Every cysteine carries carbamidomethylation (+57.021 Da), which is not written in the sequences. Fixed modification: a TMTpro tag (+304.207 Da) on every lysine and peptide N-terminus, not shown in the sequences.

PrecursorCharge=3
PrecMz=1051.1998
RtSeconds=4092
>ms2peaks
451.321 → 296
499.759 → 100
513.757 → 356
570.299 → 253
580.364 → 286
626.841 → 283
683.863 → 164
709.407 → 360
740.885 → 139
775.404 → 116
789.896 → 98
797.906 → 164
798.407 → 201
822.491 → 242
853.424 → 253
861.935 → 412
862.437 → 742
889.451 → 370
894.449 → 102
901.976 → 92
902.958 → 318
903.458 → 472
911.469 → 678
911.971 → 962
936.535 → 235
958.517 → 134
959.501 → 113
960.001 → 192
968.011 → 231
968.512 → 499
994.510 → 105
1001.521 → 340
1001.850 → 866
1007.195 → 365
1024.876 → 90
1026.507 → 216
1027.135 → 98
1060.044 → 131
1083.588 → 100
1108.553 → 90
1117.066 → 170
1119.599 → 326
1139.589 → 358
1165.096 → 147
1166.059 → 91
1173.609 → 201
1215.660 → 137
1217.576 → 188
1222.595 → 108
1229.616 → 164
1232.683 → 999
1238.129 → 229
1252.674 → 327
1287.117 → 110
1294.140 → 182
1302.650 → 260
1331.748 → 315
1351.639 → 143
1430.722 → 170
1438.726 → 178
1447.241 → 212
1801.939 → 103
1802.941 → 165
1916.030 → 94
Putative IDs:
1. NNQNNHIINNNQVLS[+79.9663]NNLEEK	near certain
Elemental formula: C116[13C]14H214N37[15N]4O47P | Theoretical neutral mass: 3150.5704 Da | From protein: GYF domain-containing protein (PF3D7_0604500, C6KSP3) | Observed mass: 3150.578 Da | Order not shown by the fragments: N1-N4, S15-N16
Peak annotations: 451.321 y1 | 580.364 y2 | 709.407 y3 | 822.491 y4 | 936.535 y5 | 1217.576 y7 | 775.404 b4 | 889.451 b5 | 1026.507 b6 | 513.757 b6²⁺ | 1139.589 b7 | 570.299 b7²⁺ | 1252.674 b8 | 626.841 b8²⁺ | 683.863 b9²⁺ | 740.885 b10²⁺ | 797.906 b11²⁺ | 861.935 b12²⁺ | 911.469 b13²⁺ | 968.011 b14²⁺ | 1119.599 y7-H3PO4 | 1232.683 y8-H3PO4 | 1331.748 y9-H3PO4 | 1801.939 y13-H3PO4 | 853.424 b12-NH3²⁺ | 902.958 b13-NH3²⁺ | 959.501 b14-NH3²⁺ | 798.407 b11²⁺ isotope | 862.437 b12²⁺ isotope | 903.458 b13-NH3²⁺ isotope | 911.971 b13²⁺ isotope | 960.001 b14-NH3²⁺ isotope | 968.512 b14²⁺ isotope | 1802.941 y13-H3PO4 isotope

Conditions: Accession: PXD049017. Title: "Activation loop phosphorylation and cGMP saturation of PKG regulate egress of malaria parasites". The sample under study is from Plasmodium falciparum 3D7. Recorded for this sample: strain: 3D7; material: schizonts; treatment: compound 2 for 2 h then washout for 15 min; extract: phosphopeptides (SMOAC TiO2 and Fe-NTA), high pH reversed-phase fraction; tmt mix: PKG-GFP control, pkg T695A and pkg T695E lines (rapamycin treated), 3 biological x 2 technical replicates; fraction: 4. Proteins were proteolysed with trypsin. Data were collected with CID fragmentation on Orbitrap Eclipse.